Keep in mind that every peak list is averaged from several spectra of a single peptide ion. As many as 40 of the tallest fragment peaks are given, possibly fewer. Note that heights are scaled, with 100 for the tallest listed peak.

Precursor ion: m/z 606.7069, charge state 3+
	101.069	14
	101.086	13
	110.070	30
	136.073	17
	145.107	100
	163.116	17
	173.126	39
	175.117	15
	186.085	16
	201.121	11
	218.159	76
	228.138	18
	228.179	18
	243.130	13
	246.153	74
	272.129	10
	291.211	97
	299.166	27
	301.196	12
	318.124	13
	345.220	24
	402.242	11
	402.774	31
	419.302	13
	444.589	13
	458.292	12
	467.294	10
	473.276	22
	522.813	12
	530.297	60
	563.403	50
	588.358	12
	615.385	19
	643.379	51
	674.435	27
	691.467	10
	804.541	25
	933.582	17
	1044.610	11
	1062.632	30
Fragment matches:
| m/z | ion |
|---|---|
| 101.069 | immonium Q |
| 145.107 | tag ion |
| 186.085 | QG internal |
| 218.159 | a1 |
| 243.130 | IE internal |
| 246.153 | b1 |
| 291.211 | y1 |
| 299.166 | QGL internal |
| 345.220 | b2 |
| 402.774 | y4++ |
| 458.292 | y5-H2O++ |
| 467.294 | y5++ |
| 473.276 | b3 |
| 522.813 | y6-H2O++ |
| 530.297 | b4 |
| 563.403 | y2 |
| 588.358 | y7++ |
| 615.385 | a5 |
| 643.379 | b5 |
| 674.435 | y3-NH3 |
| 804.541 | y4 |
| 933.582 | y5 |
| 1044.610 | y6-H2O |
| 1062.632 | y6 |
Peptide: (+144.10)-TVQGLIEELQK(+144.10)K(+144.10) - 0.99
Share of listed intensity explained: 76%
Bonds covered: 10 of 11
Protein match: Chaperonin 60 subunit alpha 1, chloroplastic (CPN60A1, P21238)
Position in protein: 167-178
Order taken from the database: L9-Q10

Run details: Sample organism: Arabidopsis thaliana. Ions fragmented via HCD.